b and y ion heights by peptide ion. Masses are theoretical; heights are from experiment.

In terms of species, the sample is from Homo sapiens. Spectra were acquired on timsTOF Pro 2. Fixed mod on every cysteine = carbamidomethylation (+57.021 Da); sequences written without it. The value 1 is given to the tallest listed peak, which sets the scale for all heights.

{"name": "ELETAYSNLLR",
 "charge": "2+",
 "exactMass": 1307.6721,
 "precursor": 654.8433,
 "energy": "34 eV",
 "peaks": [[243.134, 0.105, "b2"], [288.203, 0.251, "y2"], [372.177, 0.224, "b3"], [473.224, 0.370, "b4"], [515.330, 0.219, "y4"], [544.261, 0.329, "b5"], [602.362, 0.927, "y5"], [707.325, 0.123, "b6"], [765.425, 1.000, "y6"], [836.462, 0.265, "y7"], [937.510, 0.543, "y8"], [1066.553, 0.621, "y9"]]}

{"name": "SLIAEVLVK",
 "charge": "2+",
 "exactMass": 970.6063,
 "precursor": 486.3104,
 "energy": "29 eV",
 "peaks": [[314.207, 0.344, "b3"], [359.265, 0.387, "y3"], [385.245, 0.132, "b4"], [458.334, 0.278, "y4"], [587.376, 0.226, "y5"], [658.413, 1.000, "y6"], [771.497, 0.594, "y7"]]}

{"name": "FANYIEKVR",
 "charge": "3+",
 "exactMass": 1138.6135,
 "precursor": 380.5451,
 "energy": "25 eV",
 "peaks": [[274.187, 0.937, "y2"], [322.708, 0.677, "y5²⁺"], [404.240, 0.874, "y6²⁺"], [433.724, 0.701, "b7²⁺"], [461.261, 0.897, "y7²⁺"], [483.258, 0.638, "b8²⁺"], [496.780, 1.000, "y8²⁺"], [531.325, 0.590, "y4"], [644.409, 0.708, "y5"], [807.472, 0.662, "y6"], [921.515, 0.756, "y7"]]}

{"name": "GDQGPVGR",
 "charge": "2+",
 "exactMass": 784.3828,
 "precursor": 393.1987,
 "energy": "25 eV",
 "peaks": [[232.140, 0.273, "y2"], [301.114, 0.216, "b3"], [331.209, 0.216, "y3"], [358.136, 0.270, "b4"], [428.262, 0.661, "y4"], [485.283, 1.000, "y5"], [613.342, 0.381, "y6"]]}

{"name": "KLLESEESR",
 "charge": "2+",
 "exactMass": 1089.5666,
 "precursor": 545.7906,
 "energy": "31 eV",
 "peaks": [[262.151, 0.184, "y2"], [355.270, 0.111, "b3"], [391.194, 0.184, "y3"], [484.313, 0.257, "b4"], [520.236, 0.104, "y4"], [607.268, 0.293, "y5"], [700.388, 0.119, "b6"], [736.311, 0.603, "y6"], [829.430, 0.123, "b7"], [849.395, 1.000, "y7"], [962.479, 0.341, "y8"]]}

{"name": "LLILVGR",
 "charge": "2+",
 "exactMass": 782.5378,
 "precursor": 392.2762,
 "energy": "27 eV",
 "peaks": [[232.140, 0.185, "y2"], [331.209, 0.313, "y3"], [340.259, 0.255, "b3"], [444.293, 0.793, "y4"], [557.377, 1.000, "y5"], [670.461, 0.502, "y6"]]}

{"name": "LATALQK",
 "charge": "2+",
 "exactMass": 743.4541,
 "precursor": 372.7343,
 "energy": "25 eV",
 "peaks": [[275.171, 0.250, "y2"], [357.213, 0.491, "b4"], [388.255, 0.519, "y3"], [459.293, 0.352, "y4"], [560.340, 0.704, "y5"], [631.377, 1.000, "y6"]]}

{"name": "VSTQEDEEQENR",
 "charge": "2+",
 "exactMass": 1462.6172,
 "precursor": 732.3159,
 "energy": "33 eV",
 "peaks": [[289.162, 0.771, "y2"], [416.214, 0.784, "b4"], [418.204, 0.324, "y3"], [546.263, 0.838, "y4"], [675.306, 0.946, "y5"], [789.326, 0.162, "b7"], [918.369, 0.757, "b8"], [919.375, 0.986, "y7"], [1048.418, 1.000, "y8"], [1277.524, 0.527, "y10"]]}

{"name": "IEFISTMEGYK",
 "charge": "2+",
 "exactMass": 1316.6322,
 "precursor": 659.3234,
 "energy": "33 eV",
 "peaks": [[243.134, 0.398, "b2"], [310.176, 0.761, "y2"], [367.198, 0.420, "y3"], [390.202, 0.551, "b3"], [496.240, 0.318, "y4"], [503.286, 0.381, "b4"], [590.318, 0.267, "b5"], [627.281, 0.233, "y5"], [728.328, 0.767, "y6"], [815.360, 1.000, "y7"], [928.444, 0.665, "y8"], [1075.513, 0.960, "y9"], [1204.555, 0.261, "y10"]]}

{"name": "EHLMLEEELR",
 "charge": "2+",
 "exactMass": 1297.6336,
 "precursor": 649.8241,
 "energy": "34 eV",
 "peaks": [[267.109, 0.679, "b2"], [288.203, 0.514, "y2"], [380.193, 0.624, "b3"], [511.233, 0.422, "b4"], [546.288, 0.431, "y4"], [624.317, 0.376, "b5"], [675.331, 0.477, "y5"], [788.415, 1.000, "y6"], [919.455, 0.936, "y7"], [1011.445, 0.266, "b8"], [1032.539, 0.560, "y8"]]}